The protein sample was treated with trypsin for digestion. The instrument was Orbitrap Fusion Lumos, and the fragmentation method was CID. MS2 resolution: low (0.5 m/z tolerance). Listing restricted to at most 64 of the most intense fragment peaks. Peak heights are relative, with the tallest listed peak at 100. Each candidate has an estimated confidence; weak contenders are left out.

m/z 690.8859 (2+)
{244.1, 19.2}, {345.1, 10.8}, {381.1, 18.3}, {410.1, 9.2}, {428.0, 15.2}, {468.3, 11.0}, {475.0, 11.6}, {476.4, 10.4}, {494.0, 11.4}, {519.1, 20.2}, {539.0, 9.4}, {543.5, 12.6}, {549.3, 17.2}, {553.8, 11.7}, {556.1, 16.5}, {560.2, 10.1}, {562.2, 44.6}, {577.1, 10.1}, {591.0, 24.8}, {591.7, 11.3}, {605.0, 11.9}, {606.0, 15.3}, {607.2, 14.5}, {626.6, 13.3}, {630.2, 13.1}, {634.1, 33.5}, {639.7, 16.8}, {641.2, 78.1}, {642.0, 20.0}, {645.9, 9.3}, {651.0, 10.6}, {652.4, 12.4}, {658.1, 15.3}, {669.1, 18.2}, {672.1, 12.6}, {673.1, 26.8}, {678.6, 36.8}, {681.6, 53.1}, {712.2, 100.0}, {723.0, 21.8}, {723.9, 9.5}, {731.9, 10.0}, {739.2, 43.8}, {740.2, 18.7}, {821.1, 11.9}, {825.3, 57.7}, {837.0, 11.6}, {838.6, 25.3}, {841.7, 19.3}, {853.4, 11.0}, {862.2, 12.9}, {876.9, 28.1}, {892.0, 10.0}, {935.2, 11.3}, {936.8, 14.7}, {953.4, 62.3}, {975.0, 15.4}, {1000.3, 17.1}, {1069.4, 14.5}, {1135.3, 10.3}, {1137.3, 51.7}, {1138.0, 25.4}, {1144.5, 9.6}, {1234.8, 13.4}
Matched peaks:
* 244.1 = y2
* 381.1 = y3
* 494.0 = y4
* 641.2 = y5
* 712.2 = y6
* 825.3 = y7
* 953.4 = y8
* 562.2 = y10(2+)
* 626.6 = y11(2+)
* 428.0 = b5
* 556.1 = b6
* 669.1 = b7
* 1000.3 = b10
* 410.1 = b5-H2O
* 539.0 = b6-NH3
* 681.6 = precursor-H2O(2+)
* 642.0 = y5 M+1
Peptide call: GAEGLQIAFLHPK
Probability correct: 99%
Modifications: none
Formula: C64H101N17O17
Explained intensity: 42%
Bonds covered: 9 of 12
Residues the ladder does not order: G1-A2, G4-L5, P12-K13